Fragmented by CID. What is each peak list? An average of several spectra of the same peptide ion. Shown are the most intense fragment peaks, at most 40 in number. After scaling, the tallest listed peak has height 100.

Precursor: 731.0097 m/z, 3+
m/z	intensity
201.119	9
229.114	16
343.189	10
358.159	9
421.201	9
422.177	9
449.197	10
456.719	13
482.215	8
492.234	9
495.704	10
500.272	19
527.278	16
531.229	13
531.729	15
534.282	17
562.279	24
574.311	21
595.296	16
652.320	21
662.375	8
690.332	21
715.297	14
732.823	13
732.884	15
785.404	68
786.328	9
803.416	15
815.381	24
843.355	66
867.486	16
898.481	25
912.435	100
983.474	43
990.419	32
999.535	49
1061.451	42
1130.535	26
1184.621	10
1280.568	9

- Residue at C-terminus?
  R = arginine.

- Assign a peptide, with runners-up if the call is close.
  #1 HLAYDDAGFAFAPYGPHWR [99%]

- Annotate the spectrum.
  - b8²⁺, 422.177
- y7²⁺, 456.719
- y8²⁺, 492.234
- b9²⁺, 495.704
- b10²⁺, 531.229
- b10²⁺+i, 531.729
- y4, 595.296
- y5, 652.320
- b6, 715.297
- b7, 786.328
- y6, 815.381
- b8, 843.355
- y7, 912.435
- y8, 983.474
- b9, 990.419
- b10, 1061.451
- y9, 1130.535

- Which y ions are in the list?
  y4, y5, y6, y7, y8 and y9.

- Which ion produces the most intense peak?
  m/z 912.435: y7, the last 7 residues (PYGPHWR), charge 1+.